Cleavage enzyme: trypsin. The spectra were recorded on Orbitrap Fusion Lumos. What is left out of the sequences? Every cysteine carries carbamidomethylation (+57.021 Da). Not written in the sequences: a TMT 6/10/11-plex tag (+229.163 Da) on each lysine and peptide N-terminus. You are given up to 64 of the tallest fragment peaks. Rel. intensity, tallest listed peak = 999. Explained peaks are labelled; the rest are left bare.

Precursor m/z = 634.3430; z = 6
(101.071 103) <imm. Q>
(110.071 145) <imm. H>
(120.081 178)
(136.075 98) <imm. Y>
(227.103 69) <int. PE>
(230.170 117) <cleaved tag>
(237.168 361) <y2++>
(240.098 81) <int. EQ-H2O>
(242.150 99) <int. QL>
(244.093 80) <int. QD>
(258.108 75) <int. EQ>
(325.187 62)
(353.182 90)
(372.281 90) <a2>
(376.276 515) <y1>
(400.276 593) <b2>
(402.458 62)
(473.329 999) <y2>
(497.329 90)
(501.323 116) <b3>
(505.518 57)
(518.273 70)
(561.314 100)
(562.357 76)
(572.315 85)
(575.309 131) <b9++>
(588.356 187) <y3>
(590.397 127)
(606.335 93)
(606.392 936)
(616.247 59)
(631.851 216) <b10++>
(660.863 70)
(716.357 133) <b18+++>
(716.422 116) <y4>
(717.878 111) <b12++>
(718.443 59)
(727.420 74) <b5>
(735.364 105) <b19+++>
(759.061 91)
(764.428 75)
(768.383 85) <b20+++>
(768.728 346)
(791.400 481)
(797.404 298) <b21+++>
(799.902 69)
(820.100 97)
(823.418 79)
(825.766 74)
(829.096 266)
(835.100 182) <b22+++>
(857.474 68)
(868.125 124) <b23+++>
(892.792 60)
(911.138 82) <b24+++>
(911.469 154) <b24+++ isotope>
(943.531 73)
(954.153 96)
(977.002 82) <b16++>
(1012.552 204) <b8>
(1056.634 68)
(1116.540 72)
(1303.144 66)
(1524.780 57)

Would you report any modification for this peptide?
No, there is none to report.

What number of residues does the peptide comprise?
It has 31 residues.

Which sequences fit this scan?
- GLTPEVADHIGDYVQQHGGVSLVEQLLQDPK 99%

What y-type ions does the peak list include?
y1, y2, y3 and y4.

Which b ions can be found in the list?
b2, b3, b5, b8, b9, b10, b12, b16, b18, b19, b20, b21, b22, b23 and b24.

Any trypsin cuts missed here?
None were missed.

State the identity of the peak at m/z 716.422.
The identity of the m/z 716.422 peak is y4: the last 4 residues (QDPK), charge 1+.